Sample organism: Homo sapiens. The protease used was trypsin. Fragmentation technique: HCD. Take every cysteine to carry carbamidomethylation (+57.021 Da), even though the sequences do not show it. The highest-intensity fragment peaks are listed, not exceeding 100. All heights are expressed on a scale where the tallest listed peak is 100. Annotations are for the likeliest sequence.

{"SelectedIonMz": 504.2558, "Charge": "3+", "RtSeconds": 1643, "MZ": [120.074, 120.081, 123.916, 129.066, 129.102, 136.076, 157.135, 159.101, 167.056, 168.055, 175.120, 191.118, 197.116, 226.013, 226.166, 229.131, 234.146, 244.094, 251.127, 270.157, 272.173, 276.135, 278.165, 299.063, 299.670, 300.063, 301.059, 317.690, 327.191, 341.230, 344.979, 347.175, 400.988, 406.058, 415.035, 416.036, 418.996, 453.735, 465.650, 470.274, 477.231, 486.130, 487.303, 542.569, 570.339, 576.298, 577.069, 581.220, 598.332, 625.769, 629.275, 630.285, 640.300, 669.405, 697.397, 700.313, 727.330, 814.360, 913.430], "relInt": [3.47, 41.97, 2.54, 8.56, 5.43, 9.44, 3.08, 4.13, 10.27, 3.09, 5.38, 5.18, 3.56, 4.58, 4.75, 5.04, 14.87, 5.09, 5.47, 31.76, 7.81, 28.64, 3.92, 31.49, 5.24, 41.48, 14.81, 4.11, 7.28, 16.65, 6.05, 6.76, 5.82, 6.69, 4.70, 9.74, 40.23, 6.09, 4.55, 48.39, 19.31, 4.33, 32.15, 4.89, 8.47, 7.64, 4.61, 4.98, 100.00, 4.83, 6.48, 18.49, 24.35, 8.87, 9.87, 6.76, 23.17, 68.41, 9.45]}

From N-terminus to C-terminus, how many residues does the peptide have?
Its length is 13 residues.

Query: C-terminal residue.
Lysine, written K.

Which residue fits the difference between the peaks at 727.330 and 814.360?
The residue matching the gap of 87.030 is serine (S), residue mass 87.032.

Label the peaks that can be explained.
[(234.146, "y2 +SK"), (477.231, "y4 +NE"), (640.300, "y5 +Y"), (727.330, "y6 +S"), (814.360, "y7 +S"), (913.430, "y8 +V"), (341.230, "b3 +RLA"), (470.274, "b4 +E"), (598.332, "b5 +Q"), (299.670, "b5^2"), (697.397, "b6 +V"), (129.102, "y1-H2O"), (570.339, "a5"), (669.405, "a6"), (244.094, "int. NE"), (136.076, "immonium Y")]

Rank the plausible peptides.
{"RLAEQVSSYNESK": "99%"}

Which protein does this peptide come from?
GPALPP motifs-containing protein 1 (GPALPP1, Q8IXQ4), residues 259 to 271.

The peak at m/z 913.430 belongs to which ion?
The identity of the m/z 913.430 peak is y8: the last 8 residues (VSSYNESK), charge 1+.

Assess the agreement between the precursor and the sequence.
Error in ppm: +2.1 (calculated m/z 504.2547).

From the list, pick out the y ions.
y2, y4, y5, y6, y7 and y8.